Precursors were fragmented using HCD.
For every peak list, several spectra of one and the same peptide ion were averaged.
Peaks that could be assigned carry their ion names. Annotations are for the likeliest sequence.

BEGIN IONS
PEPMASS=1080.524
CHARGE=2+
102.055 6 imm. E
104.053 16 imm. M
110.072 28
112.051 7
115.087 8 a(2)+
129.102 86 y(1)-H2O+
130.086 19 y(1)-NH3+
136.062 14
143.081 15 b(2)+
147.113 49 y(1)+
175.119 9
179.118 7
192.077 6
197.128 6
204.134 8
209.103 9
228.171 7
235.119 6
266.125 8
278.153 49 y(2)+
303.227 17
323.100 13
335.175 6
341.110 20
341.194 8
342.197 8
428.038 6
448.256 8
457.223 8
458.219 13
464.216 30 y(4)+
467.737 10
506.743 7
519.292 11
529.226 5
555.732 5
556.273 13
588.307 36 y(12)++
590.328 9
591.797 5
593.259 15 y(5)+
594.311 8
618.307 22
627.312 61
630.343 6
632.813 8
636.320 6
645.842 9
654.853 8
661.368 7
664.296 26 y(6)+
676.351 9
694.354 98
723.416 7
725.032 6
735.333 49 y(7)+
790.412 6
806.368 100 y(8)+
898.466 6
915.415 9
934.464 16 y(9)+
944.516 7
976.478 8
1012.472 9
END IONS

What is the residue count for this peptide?
It contains 20 residues.

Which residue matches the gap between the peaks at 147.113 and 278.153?
The match is methionine (M): gap 131.040, residue mass 131.040.

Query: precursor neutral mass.
The value is 2159.033 Da, the product of (m/z − 1.00728) and 2.

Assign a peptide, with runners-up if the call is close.
AAT(+79.97)YEQIKAAVKAAAEGEMK
Probability correct: 85%
Other possibilities: AATY(+79.97)EQIKAAVKAAAEGEMK, 15%

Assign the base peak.
The peak at m/z 806.368 comes from y(8)+, that is, the last 8 residues (AAAEGEMK), charge 1+.

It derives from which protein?
Glyceraldehyde-3-phosphate dehydrogenase A (gapA, P0A9B2), residues 250 to 269.